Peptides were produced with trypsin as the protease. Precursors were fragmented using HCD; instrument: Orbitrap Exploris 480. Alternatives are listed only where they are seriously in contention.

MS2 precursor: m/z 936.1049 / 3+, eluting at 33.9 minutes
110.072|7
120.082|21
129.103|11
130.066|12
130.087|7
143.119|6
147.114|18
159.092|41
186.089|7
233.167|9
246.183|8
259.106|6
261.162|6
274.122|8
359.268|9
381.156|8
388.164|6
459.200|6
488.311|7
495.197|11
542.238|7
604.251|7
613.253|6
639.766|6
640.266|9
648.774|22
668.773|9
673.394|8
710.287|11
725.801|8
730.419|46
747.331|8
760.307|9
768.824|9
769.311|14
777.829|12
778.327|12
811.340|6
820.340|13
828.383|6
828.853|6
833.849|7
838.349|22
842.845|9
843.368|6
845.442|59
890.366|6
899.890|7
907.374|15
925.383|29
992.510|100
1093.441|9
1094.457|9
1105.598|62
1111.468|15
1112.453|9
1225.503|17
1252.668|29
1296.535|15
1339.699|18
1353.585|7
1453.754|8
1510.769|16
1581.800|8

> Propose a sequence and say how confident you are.
GGEHNGGTQSWNAGNSFLFDGGQELVK (99%)

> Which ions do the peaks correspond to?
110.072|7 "immonium H"
120.082|21 "immonium F"
129.103|11 "y1-H2O"
130.066|12 "none"
130.087|7 "y1-NH3"
143.119|6 "none"
147.114|18 "y1"
159.092|41 "immonium W"
186.089|7 "internal NA"
233.167|9 "internal FL-CO"
246.183|8 "y2"
259.106|6 "internal GNS"
261.162|6 "internal FL"
274.122|8 "internal SW"
359.268|9 "y3"
381.156|8 "b4"
388.164|6 "internal SWN"
459.200|6 "internal SWNA"
488.311|7 "y4"
495.197|11 "b5"
542.238|7 "none"
604.251|7 "b12-H2O(2+)"
613.253|6 "b12(2+)"
639.766|6 "b13-H2O(2+)"
640.266|9 "b13-NH3(2+)"
648.774|22 "b13(2+)"
668.773|9 "b14-NH3(2+)"
673.394|8 "y6"
710.287|11 "b8"
725.801|8 "b15-NH3(2+)"
730.419|46 "y7"
747.331|8 "none"
760.307|9 "none"
768.824|9 "b16-H2O(2+)"
769.311|14 "b16-NH3(2+)"
777.829|12 "b16(2+)"
778.327|12 "b16(2+) isotope"
811.340|6 "none"
820.340|13 "b9-H2O"
828.383|6 "none"
828.853|6 "none"
833.849|7 "none"
838.349|22 "b9"
842.845|9 "b17-NH3(2+)"
843.368|6 "none"
845.442|59 "y8"
890.366|6 "none"
899.890|7 "none"
907.374|15 "b10-H2O"
925.383|29 "b10"
992.510|100 "y9"
1093.441|9 "b11-H2O"
1094.457|9 "none"
1105.598|62 "y10"
1111.468|15 "b11"
1112.453|9 "none"
1225.503|17 "b12"
1252.668|29 "y11"
1296.535|15 "b13"
1339.699|18 "y12"
1353.585|7 "none"
1453.754|8 "y13"
1510.769|16 "y14"
1581.800|8 "y15"

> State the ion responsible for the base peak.
For m/z 992.510, the assignment is y9: the last 9 residues (FDGGQELVK), charge 1+.